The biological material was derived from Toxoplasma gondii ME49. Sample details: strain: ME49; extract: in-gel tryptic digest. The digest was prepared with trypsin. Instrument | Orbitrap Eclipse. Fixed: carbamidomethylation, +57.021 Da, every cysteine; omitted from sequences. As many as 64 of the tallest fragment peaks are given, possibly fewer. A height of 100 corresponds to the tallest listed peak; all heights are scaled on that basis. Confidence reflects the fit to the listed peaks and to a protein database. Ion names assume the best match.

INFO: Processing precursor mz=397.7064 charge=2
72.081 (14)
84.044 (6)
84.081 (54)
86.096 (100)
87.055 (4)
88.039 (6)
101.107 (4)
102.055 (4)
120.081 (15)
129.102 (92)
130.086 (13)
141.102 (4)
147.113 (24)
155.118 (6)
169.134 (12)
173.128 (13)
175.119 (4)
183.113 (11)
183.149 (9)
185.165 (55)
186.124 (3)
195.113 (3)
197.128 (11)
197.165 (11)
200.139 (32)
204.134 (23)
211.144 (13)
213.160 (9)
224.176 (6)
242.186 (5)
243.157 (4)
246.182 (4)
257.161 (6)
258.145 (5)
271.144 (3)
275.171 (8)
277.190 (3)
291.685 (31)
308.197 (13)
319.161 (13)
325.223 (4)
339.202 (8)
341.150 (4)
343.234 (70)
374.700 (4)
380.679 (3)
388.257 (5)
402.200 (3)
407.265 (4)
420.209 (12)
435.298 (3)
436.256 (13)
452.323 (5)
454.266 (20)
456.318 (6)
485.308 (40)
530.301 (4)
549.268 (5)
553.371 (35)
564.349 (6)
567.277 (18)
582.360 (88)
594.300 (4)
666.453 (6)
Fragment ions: y1 = 147.113 | y2 = 204.134 | y3 = 319.161 | y4 = 420.209 | y5 = 567.277 | y1-18 = 129.102 | y1-17 = 130.086 | y2-18 = 186.124 | y4-18 = 402.200 | y5-18 = 549.268 | a1 = 87.055 | a2 = 200.139 | Imm-K-17 = 84.081 | Imm-L/I = 86.096 | Imm-D = 88.039 | Imm-K = 101.107 | Imm-F = 120.081
ID: NLFTDGK
Confidence in the match: 0.99
Elemental formula: C35H55N9O12
Monoisotopic mass: 793.3970 Da
Precursor error: +1.5 ppm
Backbone bonds with an ion: 5 of 6
Species: Toxoplasma gondii
Observed mass: 793.398 Da
Probably mixed in: KLPLPVK/2 at m/z 397.78, with b2 = 242.186 | y2 = 246.182 | y3 = 343.234 | b4 = 452.323 | y4 = 456.318 | y5 = 553.371 | y6 = 666.453